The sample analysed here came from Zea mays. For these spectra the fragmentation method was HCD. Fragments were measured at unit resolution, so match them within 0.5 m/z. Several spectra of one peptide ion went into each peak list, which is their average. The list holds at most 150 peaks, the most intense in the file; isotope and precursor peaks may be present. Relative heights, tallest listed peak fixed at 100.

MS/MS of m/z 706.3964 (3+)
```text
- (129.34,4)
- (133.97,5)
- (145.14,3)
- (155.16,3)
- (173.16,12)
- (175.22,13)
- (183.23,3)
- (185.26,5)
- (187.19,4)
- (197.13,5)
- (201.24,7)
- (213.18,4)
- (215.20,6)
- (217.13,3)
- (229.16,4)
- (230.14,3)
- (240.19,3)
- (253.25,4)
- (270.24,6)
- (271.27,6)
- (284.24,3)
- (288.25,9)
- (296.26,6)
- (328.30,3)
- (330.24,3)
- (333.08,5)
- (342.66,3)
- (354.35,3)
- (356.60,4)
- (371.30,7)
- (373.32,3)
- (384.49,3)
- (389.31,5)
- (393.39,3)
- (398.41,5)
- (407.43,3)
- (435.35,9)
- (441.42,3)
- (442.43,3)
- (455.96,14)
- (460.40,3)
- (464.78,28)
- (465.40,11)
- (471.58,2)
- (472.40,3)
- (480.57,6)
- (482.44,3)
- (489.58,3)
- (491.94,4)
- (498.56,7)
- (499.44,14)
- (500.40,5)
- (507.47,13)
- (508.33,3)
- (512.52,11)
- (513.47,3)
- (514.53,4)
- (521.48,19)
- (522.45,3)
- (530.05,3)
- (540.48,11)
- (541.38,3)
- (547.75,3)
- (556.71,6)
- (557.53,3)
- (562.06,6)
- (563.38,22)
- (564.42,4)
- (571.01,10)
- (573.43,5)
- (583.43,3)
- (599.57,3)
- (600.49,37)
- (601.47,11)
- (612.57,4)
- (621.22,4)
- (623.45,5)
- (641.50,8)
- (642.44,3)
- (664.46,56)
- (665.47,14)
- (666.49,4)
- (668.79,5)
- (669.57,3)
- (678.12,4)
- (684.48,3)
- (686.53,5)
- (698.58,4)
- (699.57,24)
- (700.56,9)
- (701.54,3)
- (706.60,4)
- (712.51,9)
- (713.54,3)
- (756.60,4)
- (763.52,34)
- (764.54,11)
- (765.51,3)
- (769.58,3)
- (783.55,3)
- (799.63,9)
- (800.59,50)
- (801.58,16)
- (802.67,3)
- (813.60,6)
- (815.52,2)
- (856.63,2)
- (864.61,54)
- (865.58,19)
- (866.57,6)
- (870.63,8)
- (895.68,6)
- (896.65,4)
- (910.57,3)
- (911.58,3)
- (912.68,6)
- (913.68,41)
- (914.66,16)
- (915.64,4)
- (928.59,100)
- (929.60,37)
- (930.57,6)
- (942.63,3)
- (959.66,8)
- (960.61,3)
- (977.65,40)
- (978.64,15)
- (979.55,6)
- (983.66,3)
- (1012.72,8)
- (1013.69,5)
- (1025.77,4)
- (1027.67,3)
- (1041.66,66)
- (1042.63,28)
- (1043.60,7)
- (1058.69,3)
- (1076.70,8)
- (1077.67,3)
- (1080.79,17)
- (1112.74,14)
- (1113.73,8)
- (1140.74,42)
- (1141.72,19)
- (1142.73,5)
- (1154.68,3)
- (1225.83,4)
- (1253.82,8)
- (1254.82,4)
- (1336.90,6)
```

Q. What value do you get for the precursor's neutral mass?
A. Multiplying (m/z − 1.00728) by 3 gives a neutral mass of 2116.167 Da.

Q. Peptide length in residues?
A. 19 residues in total.

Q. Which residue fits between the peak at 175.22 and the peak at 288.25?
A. The interval measures 113.03 and matches leucine or isoleucine (L/I), residue mass 113.08.

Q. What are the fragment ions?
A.
175.22,y1
253.25,b2-NH3
288.25,y2
435.35,y3
441.42,b4
455.96,b9-H2O(2+)
464.78,b9(2+)
512.52,b10-H2O(2+)
521.48,b10(2+)
540.48,b5
541.38,b5+i
563.38,y4
564.42,y4+i
571.01,b11(2+)
623.45,b6-H2O
641.50,b6
642.44,b6+i
664.46,y5
665.47,y5+i
712.51,b7
713.54,b7+i
763.52,y6
764.54,y6+i
813.60,b8
864.61,y7
865.58,y7+i
928.59,b9
929.60,b9+i
959.66,y8-H2O
977.65,y8
978.64,y8+i
1041.66,b10
1042.63,b10+i
1076.70,y9
1077.67,y9+i
1140.74,b11
1141.72,b11+i
1253.82,b12
1254.82,b12+i

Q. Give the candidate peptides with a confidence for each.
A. LRNGVTATDLVLTVTQM[Oxidation]LR
Confidence: 99%

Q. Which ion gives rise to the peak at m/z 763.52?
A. Peak m/z 763.52 -> y6: the last 6 residues (VTQMLR), charge 1+.

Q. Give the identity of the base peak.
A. m/z 928.59 is assigned as b9, that is, the first 9 residues (LRNGVTATD), charge 1+.